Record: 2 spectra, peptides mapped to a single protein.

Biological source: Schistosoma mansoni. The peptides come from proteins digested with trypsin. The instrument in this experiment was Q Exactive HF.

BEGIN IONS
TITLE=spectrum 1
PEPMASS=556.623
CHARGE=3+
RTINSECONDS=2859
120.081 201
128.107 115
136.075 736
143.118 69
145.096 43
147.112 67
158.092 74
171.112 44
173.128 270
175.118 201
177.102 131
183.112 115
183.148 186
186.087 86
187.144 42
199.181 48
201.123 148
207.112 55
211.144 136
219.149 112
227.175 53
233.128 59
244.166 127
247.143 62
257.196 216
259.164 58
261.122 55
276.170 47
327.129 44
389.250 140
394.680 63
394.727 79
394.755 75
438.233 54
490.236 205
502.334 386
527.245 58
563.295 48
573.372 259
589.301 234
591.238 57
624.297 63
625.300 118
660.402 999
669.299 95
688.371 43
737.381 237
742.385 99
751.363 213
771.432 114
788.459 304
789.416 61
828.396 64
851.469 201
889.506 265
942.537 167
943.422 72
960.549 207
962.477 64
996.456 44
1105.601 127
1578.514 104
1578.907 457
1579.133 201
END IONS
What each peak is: y1 (175.118) | y3 (389.250) | y4 (502.334) | y5 (573.372) | y6 (660.402) | y7 (788.459) | y8 (889.506) | y9 (960.549) | b2 (201.123) | y1-NH3 (158.092) | y7-NH3 (771.432) | y9-H2O (942.537) | y10-H2O (1105.601) | b2-H2O (183.112) | b6-H2O (527.245) | a2 (173.128) | a3 (244.166) | imm. Y (136.075)
Candidates:
1. VTADGTYATQSALTLR (99%)

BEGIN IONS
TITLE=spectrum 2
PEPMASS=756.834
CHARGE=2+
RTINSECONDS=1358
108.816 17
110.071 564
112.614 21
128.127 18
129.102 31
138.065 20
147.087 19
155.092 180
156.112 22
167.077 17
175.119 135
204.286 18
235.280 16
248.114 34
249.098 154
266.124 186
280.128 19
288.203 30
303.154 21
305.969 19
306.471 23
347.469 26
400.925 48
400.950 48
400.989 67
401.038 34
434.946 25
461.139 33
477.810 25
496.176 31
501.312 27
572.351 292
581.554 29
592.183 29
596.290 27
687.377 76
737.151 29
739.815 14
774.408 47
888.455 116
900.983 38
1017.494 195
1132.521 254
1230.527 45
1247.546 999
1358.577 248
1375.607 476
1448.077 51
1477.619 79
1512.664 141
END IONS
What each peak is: y1 (175.119) | y2 (288.203) | y4 (501.312) | y5 (572.351) | y6 (687.377) | y7 (774.408) | y8 (888.455) | y9 (1017.494) | y10 (1132.521) | y11 (1247.546) | y12 (1375.607) | b2 (266.124) | b4 (496.176) | y11-NH3 (1230.527) | y12-NH3 (1358.577) | b2-H2O (248.114) | b2-NH3 (249.098) | precursor (1512.664) | imm. H (110.071)
Candidates:
1. HQDDENSDANVIR (99%)

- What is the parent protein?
  Coatomer subunit beta (A0A3Q0KKR9).

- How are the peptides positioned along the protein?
  VTADGTYATQSALTLR (548-563), HQDDENSDANVIR (1023-1035).

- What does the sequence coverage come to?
  Residues covered: 29; residues in the protein: 1048; coverage: 3%.